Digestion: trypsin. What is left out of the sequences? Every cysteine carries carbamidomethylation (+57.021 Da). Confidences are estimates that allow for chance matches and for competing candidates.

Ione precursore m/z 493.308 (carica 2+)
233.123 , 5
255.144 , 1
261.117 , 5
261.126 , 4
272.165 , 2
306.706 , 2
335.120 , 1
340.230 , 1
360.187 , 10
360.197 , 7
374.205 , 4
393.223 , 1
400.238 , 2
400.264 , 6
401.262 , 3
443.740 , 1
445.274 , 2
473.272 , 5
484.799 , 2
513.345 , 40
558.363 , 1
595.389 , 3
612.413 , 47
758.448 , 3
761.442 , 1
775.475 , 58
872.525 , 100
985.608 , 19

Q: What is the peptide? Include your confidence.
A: IPYVIKPR
Reliability: high
Lower-ranked matches: none close

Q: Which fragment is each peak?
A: y2+ = 272.17 | y3+ = 400.26 | y4+ = 513.35 | y5+ = 612.41 | y5++ = 306.71 | y6+ = 775.48 | y7+ = 872.53 | b3+ = 374.21 | b4+ = 473.27 | y2-NH3+ = 255.14 | y5-NH3+ = 595.39 | y6-NH3+ = 758.45 | a4+ = 445.27 | p-NH3++ = 484.80 | p+ = 985.61 | internal PYV = 360.19

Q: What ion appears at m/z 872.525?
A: Ion y7+ is the peak at m/z 872.525: the last 7 residues (PYVIKPR), charge 1+.